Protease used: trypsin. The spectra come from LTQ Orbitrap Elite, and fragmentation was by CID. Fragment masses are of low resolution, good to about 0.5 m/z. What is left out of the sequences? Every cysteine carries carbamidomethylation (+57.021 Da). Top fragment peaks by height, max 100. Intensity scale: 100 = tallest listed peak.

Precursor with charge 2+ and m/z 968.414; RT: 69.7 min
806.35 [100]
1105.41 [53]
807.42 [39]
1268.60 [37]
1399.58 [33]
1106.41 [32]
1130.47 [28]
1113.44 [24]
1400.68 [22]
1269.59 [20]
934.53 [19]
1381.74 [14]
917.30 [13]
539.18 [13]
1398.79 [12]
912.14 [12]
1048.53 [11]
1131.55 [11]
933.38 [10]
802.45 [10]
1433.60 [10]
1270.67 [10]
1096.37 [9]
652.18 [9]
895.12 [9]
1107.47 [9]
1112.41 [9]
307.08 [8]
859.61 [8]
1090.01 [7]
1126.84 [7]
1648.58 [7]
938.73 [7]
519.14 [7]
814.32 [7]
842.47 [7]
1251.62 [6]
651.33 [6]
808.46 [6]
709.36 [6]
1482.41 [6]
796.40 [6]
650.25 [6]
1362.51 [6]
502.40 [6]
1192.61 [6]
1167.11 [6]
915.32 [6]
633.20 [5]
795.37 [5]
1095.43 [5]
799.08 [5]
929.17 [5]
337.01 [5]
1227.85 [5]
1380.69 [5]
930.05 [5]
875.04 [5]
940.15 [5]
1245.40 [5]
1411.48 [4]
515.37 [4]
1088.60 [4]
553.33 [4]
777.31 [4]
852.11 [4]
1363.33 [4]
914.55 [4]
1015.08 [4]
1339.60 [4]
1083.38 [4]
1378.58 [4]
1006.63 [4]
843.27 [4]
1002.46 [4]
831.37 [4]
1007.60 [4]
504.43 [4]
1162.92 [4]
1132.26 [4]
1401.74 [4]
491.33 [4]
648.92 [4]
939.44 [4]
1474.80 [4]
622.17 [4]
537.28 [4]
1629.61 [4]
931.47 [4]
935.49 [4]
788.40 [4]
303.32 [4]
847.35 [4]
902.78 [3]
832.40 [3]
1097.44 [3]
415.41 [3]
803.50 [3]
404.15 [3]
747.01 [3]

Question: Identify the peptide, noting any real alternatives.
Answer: SMNGFMYGNQPGLTMCK
Match confidence: 99%

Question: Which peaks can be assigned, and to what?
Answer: y7+ 806.35, y10+ 1105.41, y7+ 13C 807.42, y11+ 1268.60, y12+ 1399.58, y10+ 13C 1106.41, b10+ 1130.47, b10-NH3+ 1113.44, y12+ 13C 1400.68, y11+ 13C 1269.59, y8+ 934.53, y8-NH3+ 917.30, y4+ 539.18, y9+ 1048.53, b10+ 13C 1131.55, y14++ 802.45, y5+ 652.18, b10-H2O+ 1112.41, y2+ 307.08, b5-H2O+ 519.14, b7-NH3+ 814.32, y11-NH3+ 1251.62, b6-NH3+ 651.33, y6+ 709.36, b6-H2O+ 650.25, b13-NH3+ 1380.69, b9+ 1002.46, b7+ 831.37, b5+ 537.28, b15+ 1629.61, y8+ 13C 935.49, y7-H2O+ 788.40

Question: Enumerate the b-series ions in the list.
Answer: b5, b7, b9, b10 and b15.

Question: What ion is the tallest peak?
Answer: m/z 806.35 is assigned as y7+, that is, the last 7 residues (PGLTMCK), charge 1+.